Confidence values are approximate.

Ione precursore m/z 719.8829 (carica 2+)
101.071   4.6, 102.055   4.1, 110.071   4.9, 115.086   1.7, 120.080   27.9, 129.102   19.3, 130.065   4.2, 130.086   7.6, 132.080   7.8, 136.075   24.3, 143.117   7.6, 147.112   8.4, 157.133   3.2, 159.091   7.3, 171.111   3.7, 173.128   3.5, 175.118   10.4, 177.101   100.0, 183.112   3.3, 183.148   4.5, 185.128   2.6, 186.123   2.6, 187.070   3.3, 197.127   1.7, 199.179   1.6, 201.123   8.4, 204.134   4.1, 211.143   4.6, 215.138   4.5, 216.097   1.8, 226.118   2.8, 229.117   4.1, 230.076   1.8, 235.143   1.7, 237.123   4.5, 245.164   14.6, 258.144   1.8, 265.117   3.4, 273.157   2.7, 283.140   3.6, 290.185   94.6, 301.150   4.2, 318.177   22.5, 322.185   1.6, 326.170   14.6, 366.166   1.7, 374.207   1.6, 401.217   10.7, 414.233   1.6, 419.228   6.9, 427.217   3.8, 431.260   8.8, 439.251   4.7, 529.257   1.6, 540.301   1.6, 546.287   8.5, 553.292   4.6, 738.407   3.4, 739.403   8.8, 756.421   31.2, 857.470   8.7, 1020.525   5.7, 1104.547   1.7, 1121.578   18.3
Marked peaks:
147.11,y1 +K
204.13,y2 +G
431.26,y4 +LN
546.29,y5 +D
756.42,y7 +PL
857.47,y8 +T
1020.53,y9 +Y
318.18,b2 +[Carbamidomethyl]-FI
419.23,b3 +T
1121.58,b9
129.10,y1-H2O
130.09,y1-NH3
186.12,y2-H2O
301.15,y3-NH3
414.23,y4-NH3
529.26,y5-NH3
738.41,y7-H2O
739.40,y7-NH3
1104.55,y10-NH3
401.22,b3-H2O
177.10,a1
290.19,a2
183.15,int. PL-CO
197.13,int. IT-H2O
201.12,int. LD-CO
211.14,int. PL
215.14,int. IT
229.12,int. LD
237.12,int. TY-CO
265.12,int. TY
326.17,int. PLD
366.17,int. TYT
427.22,int. TPLD
439.25,int. PLDL
553.29,int. PLDLN
120.08,Imm-F
136.08,Imm-Y
Match: [Carbamidomethyl]-FITYTPLDLNGK, probability 0.70

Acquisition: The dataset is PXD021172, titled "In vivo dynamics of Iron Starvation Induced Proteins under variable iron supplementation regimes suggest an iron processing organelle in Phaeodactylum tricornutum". The sample comes from Phaeodactylum tricornutum. Experimental condition: material: cells. Proteolysis was carried out with trypsin. MS instrument: Q Exactive Plus.